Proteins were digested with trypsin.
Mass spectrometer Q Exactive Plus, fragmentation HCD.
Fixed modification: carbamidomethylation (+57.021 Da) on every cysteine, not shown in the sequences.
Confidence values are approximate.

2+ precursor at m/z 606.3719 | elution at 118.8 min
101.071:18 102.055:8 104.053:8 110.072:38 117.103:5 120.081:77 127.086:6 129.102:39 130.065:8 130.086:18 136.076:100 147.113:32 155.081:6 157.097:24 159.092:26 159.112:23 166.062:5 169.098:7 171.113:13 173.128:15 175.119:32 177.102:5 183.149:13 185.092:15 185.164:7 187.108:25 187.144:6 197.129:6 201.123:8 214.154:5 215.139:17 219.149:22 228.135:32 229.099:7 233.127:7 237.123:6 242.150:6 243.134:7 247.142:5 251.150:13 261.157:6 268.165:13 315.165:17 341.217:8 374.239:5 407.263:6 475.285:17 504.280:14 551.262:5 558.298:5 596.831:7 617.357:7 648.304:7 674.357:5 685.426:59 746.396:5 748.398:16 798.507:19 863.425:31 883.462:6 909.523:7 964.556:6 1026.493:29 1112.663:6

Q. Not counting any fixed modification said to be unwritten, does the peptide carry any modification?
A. Nope.

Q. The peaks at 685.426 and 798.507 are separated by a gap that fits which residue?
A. Taking the difference yields 113.081, in agreement with leucine or isoleucine (L/I), residue mass 113.084.

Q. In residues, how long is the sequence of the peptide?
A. 11 amino acid residues.

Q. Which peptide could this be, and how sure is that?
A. VSVQLPITLNK (99%)

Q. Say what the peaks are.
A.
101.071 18 imm. Q
102.055 8 ?
104.053 8 ?
110.072 38 ?
117.103 5 ?
120.081 77 ?
127.086 6 ?
129.102 39 y(1)-H2O
130.065 8 ?
130.086 18 y(1)-NH3
136.076 100 ?
147.113 32 y(1)
155.081 6 ?
157.097 24 ?
159.092 26 ?
159.112 23 a(2)
166.062 5 ?
169.098 7 b(2)-H2O
171.113 13 ?
173.128 15 ?
175.119 32 ?
177.102 5 ?
183.149 13 ?
185.092 15 ?
185.164 7 ?
187.108 25 b(2)
187.144 6 ?
197.129 6 ?
201.123 8 ?
214.154 5 ?
215.139 17 ?
219.149 22 ?
228.135 32 ?
229.099 7 ?
233.127 7 ?
237.123 6 ?
242.150 6 ?
243.134 7 ?
247.142 5 ?
251.150 13 ?
261.157 6 y(2)
268.165 13 b(3)-H2O
315.165 17 int(SVQ)
341.217 8 int(VQL)
374.239 5 y(3)
407.263 6 ?
475.285 17 y(4)
504.280 14 ?
551.262 5 ?
558.298 5 ?
596.831 7 ?
617.357 7 ?
648.304 7 ?
674.357 5 ?
685.426 59 y(6)
746.396 5 ?
748.398 16 ?
798.507 19 y(7)
863.425 31 ?
883.462 6 ?
909.523 7 ?
964.556 6 ?
1026.493 29 ?
1112.663 6 y(10)

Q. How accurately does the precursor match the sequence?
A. Using the theoretical m/z of 606.3715, one obtains an error of +0.6 ppm.

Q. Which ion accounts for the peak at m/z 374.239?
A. Peak at m/z 374.239, assigned y(3): the last 3 residues (LNK), charge 1+.

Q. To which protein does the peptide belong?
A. AP-2 complex subunit alpha-2 (AP2A2, O94973), residues 815 to 825.

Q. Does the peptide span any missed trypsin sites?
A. No missed sites.